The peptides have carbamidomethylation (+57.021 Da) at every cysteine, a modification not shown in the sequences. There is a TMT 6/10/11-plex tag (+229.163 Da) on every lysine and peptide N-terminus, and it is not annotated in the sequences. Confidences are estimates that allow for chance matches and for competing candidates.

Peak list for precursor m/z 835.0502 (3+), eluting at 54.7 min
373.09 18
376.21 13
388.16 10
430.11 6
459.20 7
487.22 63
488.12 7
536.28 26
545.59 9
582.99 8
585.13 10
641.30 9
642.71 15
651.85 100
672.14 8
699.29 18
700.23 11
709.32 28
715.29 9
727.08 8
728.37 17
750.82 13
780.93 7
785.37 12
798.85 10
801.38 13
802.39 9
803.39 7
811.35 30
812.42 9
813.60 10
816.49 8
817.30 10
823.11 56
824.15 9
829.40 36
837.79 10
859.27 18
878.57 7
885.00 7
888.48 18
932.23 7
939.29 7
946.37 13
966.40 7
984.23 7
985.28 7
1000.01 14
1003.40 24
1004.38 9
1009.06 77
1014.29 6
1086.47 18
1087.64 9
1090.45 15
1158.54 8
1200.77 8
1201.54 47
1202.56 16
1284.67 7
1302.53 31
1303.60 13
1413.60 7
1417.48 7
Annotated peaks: y1+ +K = 376.21; y2+ +C = 536.28; y3+ +Y = 699.29; y4+ +C = 859.27; y4++ = 430.11; y5+ +S = 946.37; y6+ +G = 1003.40; y7+ +S = 1090.45; y7++ = 545.59; y9+ +PN(deam) = 1302.53; y9++ = 651.85; y10+ +D = 1417.48; y10++ = 709.32; y12++ +PC = 837.79; y13++ +T = 888.48; y16++ +PGS = 1009.06; b2+ +GT = 388.16; b3+ +V = 487.22; b5+ +PG = 641.30; b6+ +S = 728.37; b7+ +T = 829.40; b9+ +PC = 1086.47; b10+ +D = 1201.54; b12+ +PN(deam) = 1413.60; b13++ +S = 750.82; b15++ +GS = 823.11; b17++ +CY = 984.23; y9-H2O++ = 642.71; y16-H2O++ = 1000.01; b7-H2O+ = 811.35; a3+ = 459.20; a7+ = 801.38; b3+ iso1 = 488.12; y3+ iso1 = 700.23; b7-H2O+ iso1 = 812.42; y6+ iso1 = 1004.38; b9+ iso1 = 1087.64; b10+ iso1 = 1202.56; y9+ iso1 = 1303.60
Sequences that fit:
1. GTVPGSTPCDPN(deam)SGSCYCK, high
Calculated mass: 2502.1231 Da; Error: +2.3 ppm; Cleavages seen: 14 of 18; Order not fixed by the main ion series: G1-T2, P4-G5, P8-C9, P11-N12

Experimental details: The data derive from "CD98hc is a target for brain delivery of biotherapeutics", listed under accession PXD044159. Derived from Homo sapiens. Proteins were cut into peptides with trypsin. Instrument and fragmentation method: Orbitrap Fusion, CID. Low-resolution MS/MS; allow 0.5 m/z on fragment masses.